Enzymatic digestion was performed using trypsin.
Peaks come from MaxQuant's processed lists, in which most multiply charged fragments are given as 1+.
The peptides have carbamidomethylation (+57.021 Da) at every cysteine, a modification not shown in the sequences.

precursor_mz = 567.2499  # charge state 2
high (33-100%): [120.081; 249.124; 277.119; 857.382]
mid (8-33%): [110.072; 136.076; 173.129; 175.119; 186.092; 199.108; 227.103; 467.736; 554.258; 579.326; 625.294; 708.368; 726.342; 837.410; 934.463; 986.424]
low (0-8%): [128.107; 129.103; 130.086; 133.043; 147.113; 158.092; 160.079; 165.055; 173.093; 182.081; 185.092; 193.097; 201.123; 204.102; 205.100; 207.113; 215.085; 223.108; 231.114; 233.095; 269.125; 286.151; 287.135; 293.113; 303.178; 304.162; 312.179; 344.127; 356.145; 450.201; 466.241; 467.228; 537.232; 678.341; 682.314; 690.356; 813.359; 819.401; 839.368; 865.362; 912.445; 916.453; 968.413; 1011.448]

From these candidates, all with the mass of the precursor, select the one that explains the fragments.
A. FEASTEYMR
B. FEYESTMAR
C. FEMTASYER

C, i.e. FEMTASYER. Matched b and y fragment ions: 4 for A, 4 for B and 9 for C.

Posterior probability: 0.99
Fragment annotation:
  120.081 immonium F
  136.076 immonium Y
  158.092 y1-NH3
  173.093 internal-TA
  175.119 y1
  205.100 internal-MT-CO
  215.085 internal-MT-H2O
  233.095 internal-MT
  249.124 a2
  277.119 b2
  286.151 y2-H2O
  287.135 y2-NH3
  293.113 internal-YE
  304.162 y2
  450.201 y3-NH3
  467.228 y3
  537.232 y4-NH3
  554.258 y4
  625.294 y5
  726.342 y6
  839.368 y7-H2O
  857.382 y7
  968.413 y8-H2O
  986.424 y8